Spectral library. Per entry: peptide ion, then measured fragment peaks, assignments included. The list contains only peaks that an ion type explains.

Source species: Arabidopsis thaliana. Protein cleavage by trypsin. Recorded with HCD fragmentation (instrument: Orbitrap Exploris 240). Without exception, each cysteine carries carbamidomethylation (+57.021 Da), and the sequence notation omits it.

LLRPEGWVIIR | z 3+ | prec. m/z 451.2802
-----
- mz: 158.095 height: 11 label: y1-NH3
- mz: 159.092 height: 84 label: immonium W
- mz: 175.120 height: 80 label: y1
- mz: 199.181 height: 39 label: a2
- mz: 201.147 height: 9 label: y3(2+)
- mz: 227.177 height: 15 label: b2
- mz: 271.178 height: 19 label: y2-NH3
- mz: 288.205 height: 42 label: y2
- mz: 383.277 height: 15 label: b3
- mz: 401.290 height: 100 label: y3
- mz: 500.358 height: 69 label: y4
- mz: 563.331 height: 17 label: y9(2+)
- mz: 563.835 height: 20 label: y9(2+) isotope
- mz: 609.374 height: 14 label: b5
- mz: 619.877 height: 53 label: y10(2+)
- mz: 638.400 height: 8 label: a6
- mz: 666.400 height: 35 label: b6
- mz: 824.479 height: 27 label: a7
- mz: 852.481 height: 51 label: b7
- mz: 951.555 height: 6 label: b8
- mz: 969.556 height: 9 label: y8
-----
P(correct): 99%

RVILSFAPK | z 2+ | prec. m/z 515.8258
-----
- mz: 120.081 height: 37 label: immonium F
- mz: 129.103 height: 42 label: y1-H2O
- mz: 130.087 height: 17 label: y1-NH3
- mz: 147.113 height: 42 label: y1
- mz: 226.156 height: 24 label: y2-H2O
- mz: 244.166 height: 100 label: y2
- mz: 315.204 height: 7 label: y3
- mz: 482.348 height: 2 label: b4
- mz: 551.368 height: 5 label: b5-H2O
- mz: 569.378 height: 13 label: b5
- mz: 698.436 height: 2 label: b6-H2O
- mz: 716.448 height: 30 label: b6
- mz: 759.491 height: 56 label: a7
- mz: 787.487 height: 76 label: b7
-----
P(correct): 99%

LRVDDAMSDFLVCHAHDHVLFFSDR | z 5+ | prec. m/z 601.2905
-----
- mz: 110.072 height: 20 label: immonium H
- mz: 120.081 height: 100 label: immonium F
- mz: 175.072 height: 6 label: int(SD-CO)
- mz: 175.119 height: 24 label: y1
- mz: 185.166 height: 9 label: int(LV-CO)
- mz: 203.067 height: 7 label: int(SD)
- mz: 213.160 height: 10 label: int(LV)
- mz: 233.166 height: 22 label: int(FL-CO)
- mz: 235.109 height: 8 label: int(FS)
- mz: 253.166 height: 5 label: b2-NH3
- mz: 261.162 height: 13 label: int(FL)
- mz: 263.105 height: 7 label: int(DF)
- mz: 300.162 height: 8 label: b5(2+)
- mz: 350.136 height: 15 label: int(SDF)
- mz: 377.181 height: 8 label: y3
- mz: 484.295 height: 5 label: b4
- mz: 510.767 height: 6 label: y8(2+)
- mz: 524.250 height: 12 label: y4
- mz: 580.618 height: 6 label: y14(3+)
- mz: 599.317 height: 53 label: b5
- mz: 618.305 height: 12 label: y15(3+)
- mz: 667.325 height: 10 label: y16(3+)
- mz: 670.353 height: 92 label: b6
- mz: 672.328 height: 18 label: y11(2+)
- mz: 705.673 height: 6 label: y17(3+)
- mz: 734.682 height: 11 label: y18(3+)
- mz: 735.015 height: 27 label: y18(3+) isotope
- mz: 740.859 height: 9 label: y12(2+)
- mz: 741.361 height: 12 label: y12(2+) isotope
- mz: 773.402 height: 5 label: a7
- mz: 784.402 height: 35 label: y6
- mz: 801.394 height: 23 label: b7
- mz: 812.360 height: 6 label: y13-NH3(2+)
- mz: 820.882 height: 28 label: y13(2+)
- mz: 870.416 height: 26 label: y14(2+)
- mz: 883.467 height: 12 label: y7
- mz: 926.951 height: 10 label: y15(2+)
- mz: 1000.494 height: 6 label: y16(2+)
- mz: 1020.535 height: 6 label: y8
-----
P(correct): 99%

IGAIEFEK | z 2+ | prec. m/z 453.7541
-----
- mz: 120.081 height: 51 label: immonium F
- mz: 129.103 height: 100 label: y1-H2O
- mz: 130.087 height: 14 label: y1-NH3
- mz: 143.118 height: 13 label: a2
- mz: 147.113 height: 29 label: y1
- mz: 171.113 height: 16 label: b2
- mz: 242.151 height: 5 label: b3
- mz: 258.147 height: 4 label: y2-H2O
- mz: 276.158 height: 5 label: y2
- mz: 423.224 height: 11 label: y3
- mz: 534.257 height: 4 label: y4-H2O
- mz: 552.267 height: 8 label: y4
- mz: 665.354 height: 7 label: y5
- mz: 736.388 height: 11 label: y6
- mz: 793.413 height: 52 label: y7
-----
P(correct): 99%

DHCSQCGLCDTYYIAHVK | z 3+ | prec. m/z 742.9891
-----
- mz: 110.072 height: 39 label: immonium H
- mz: 129.103 height: 56 label: y1-H2O
- mz: 130.086 height: 35 label: y1-NH3
- mz: 133.043 height: 92 label: immonium C(cam)
- mz: 136.076 height: 100 label: immonium Y
- mz: 147.113 height: 69 label: y1
- mz: 246.182 height: 15 label: y2
- mz: 253.094 height: 46 label: b2
- mz: 359.105 height: 20 label: int(CDT-H2O)
- mz: 377.116 height: 19 label: int(CDT)
- mz: 383.241 height: 34 label: y3
- mz: 413.128 height: 19 label: b3
- mz: 454.278 height: 48 label: y4
- mz: 567.360 height: 37 label: y5
- mz: 610.207 height: 14 label: b5-H2O
- mz: 628.214 height: 21 label: b5
- mz: 730.427 height: 67 label: y6
- mz: 788.252 height: 13 label: b6
- mz: 845.272 height: 67 label: b7
- mz: 893.500 height: 39 label: y7
- mz: 930.365 height: 15 label: a8
- mz: 958.352 height: 53 label: b8
- mz: 994.547 height: 31 label: y8
- mz: 1109.553 height: 43 label: y9
- mz: 1269.607 height: 39 label: y10
-----
P(correct): 99%